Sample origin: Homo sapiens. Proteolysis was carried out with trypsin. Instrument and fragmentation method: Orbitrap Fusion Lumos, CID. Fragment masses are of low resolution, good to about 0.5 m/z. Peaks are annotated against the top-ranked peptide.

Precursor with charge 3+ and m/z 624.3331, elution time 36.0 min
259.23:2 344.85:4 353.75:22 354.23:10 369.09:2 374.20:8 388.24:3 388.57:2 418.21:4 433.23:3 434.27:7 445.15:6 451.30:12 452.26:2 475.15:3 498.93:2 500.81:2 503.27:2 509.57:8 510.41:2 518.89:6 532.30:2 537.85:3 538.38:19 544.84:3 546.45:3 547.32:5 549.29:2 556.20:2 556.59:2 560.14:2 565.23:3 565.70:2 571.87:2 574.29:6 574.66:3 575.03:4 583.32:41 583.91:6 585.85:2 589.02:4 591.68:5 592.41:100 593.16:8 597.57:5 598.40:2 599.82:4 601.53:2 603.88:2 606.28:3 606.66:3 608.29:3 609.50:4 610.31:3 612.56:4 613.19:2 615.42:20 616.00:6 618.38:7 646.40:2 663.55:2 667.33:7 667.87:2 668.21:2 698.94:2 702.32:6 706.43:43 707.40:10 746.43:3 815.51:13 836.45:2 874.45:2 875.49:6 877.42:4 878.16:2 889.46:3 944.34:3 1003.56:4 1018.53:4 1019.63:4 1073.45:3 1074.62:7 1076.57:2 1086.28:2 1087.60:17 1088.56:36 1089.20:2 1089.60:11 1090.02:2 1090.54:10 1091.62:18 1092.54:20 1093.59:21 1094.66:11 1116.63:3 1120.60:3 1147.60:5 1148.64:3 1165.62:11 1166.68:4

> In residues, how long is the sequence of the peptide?
11 residues.

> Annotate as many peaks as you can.
y1 +K[TMTpro] 451.30, y2 +S 538.38, y3 +A 609.50, y4 +P 706.43, y4²⁺ 353.75, y5²⁺ +E 418.21, b2 +EE 259.23, b4 +TD 475.15, b7 +K[TMTpro]EE 1165.62, b7²⁺ 583.32, b9²⁺ +PA 667.33, y3-NH3 592.41, y1+i 452.26, y4+i 707.40, b7+i 1166.68

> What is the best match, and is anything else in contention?
1. EETDK[TMTpro]EEPASK[TMTpro] [0.99]

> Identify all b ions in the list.
b2, b4, b7 and b9.

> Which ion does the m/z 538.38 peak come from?
m/z 538.38, ion y2, the last 2 residues (SK), charge 1+.

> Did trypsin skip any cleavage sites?
1 (after K5).

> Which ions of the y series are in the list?
y1, y2, y3, y4 and y5.